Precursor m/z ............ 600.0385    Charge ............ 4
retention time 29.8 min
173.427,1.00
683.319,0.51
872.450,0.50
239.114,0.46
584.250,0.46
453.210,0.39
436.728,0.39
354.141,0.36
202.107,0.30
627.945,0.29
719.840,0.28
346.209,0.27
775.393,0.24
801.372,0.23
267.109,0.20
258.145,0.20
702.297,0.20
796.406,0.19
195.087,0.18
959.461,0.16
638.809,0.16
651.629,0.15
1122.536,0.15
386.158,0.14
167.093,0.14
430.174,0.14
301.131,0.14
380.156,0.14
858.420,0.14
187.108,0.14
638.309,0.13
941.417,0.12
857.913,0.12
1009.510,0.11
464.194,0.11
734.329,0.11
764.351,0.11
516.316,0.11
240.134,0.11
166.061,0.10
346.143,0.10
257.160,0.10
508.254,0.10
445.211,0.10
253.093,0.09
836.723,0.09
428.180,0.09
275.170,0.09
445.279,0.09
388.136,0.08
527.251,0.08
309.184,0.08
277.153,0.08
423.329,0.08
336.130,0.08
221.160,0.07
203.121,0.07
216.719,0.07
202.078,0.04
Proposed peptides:
* THDVMVLYYHEHPGSDAVAQK [99%]
Chemical formula: C106H157N29O33S | Calculated mass: 2396.1219 Da | Mass error: +1.2 ppm | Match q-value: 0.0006 | Neutral mass: 2396.125 Da | Order not shown by the fragments: T1-H2, H10-E11, G14-D16, Q20-K21
Fragment assignments: 275.170 y(2) +QK, 346.209 y(3) +A, 445.279 y(4) +V, 516.316 y(5) +A, 775.393 y(8) +GSD, 872.450 y(9) +P, 436.728 y(9) 2+, 1009.510 y(10) +H, 638.309 y(12) 2+ +HE, 719.840 y(13) 2+ +Y, 801.372 y(14) 2+ +Y, 857.913 y(15) 2+ +L, 239.114 b(2) +TH, 354.141 b(3) +D, 453.210 b(4) +V, 584.250 b(5) +M, 683.319 b(6) +V, 796.406 b(7) +L, 959.461 b(8) +Y, 1122.536 b(9) +Y, 941.417 b(16) 2+, 627.945 b(16) 3+, 651.629 b(17) 3+ +A, 257.160 y(2)-H2O, 258.145 y(2)-NH3, 336.130 b(3)-H2O, 253.093 int(HD), 267.109 int(HE), 277.153 int(LY), 301.131 int(YH), 346.143 int(DVM), 428.180 int(PGSDA), 430.174 int(YHE), 445.211 int(DVMV), 464.194 int(YYH), 527.251 int(PGSDAV), 638.809 y(12) 2+ 13C, 858.420 y(15) 2+ 13C

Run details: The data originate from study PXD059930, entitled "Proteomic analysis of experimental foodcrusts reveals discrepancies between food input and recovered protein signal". Salmon, beef fat and beetroot were mixed in 20% steps (21 mixtures), cooked repeatedly in ceramic vessels and the charred foodcrust was sampled after the 1st, 5th and 9th cooking and after 52 days of burial. Proteomics tested how well the recovered proteins reflect the food input. This deposit holds a few food reference runs and a foodcrust run. Digest: trypsin. The instrument in this experiment was Orbitrap Fusion; ions were fragmented by HCD.